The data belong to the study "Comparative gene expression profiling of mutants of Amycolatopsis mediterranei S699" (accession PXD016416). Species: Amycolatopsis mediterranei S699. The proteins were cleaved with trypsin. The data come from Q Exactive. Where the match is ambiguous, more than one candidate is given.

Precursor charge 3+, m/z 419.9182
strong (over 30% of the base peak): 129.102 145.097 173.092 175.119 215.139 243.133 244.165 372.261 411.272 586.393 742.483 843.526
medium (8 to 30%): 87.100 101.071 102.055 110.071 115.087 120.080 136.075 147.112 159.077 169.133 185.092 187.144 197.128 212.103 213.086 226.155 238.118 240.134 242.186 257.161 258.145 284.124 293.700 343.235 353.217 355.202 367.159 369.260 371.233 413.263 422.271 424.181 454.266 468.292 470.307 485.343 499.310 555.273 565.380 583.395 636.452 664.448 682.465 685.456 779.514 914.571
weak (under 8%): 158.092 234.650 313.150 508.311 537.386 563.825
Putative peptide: IETATGVTLKPK
Confidence: 0.99
Modifications: none | Formula: C56H100N14O18 | Calculated monoisotopic mass: 1256.7340 Da | Error: -1.0 ppm | Share of listed intensity explained: 52% | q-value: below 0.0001 | Precursor neutral mass: 1256.733 Da
Assignments:
102.06 → immonium E
129.10 → y1-H2O
147.11 → y1
215.14 → a2
226.16 → y2-H2O
240.13 → int. TGV-H2O
243.13 → b2
244.17 → y2
258.15 → int. TGV
293.70 → y5²⁺
343.24 → y6²⁺
372.26 → y3
413.26 → y8-H2O²⁺
422.27 → y8²⁺
485.34 → y4
499.31 → y10-H2O²⁺
508.31 → y10²⁺
555.27 → b6-H2O
563.83 → y11-H2O²⁺
586.39 → y5
685.46 → y6
742.48 → y7
843.53 → y8
914.57 → y9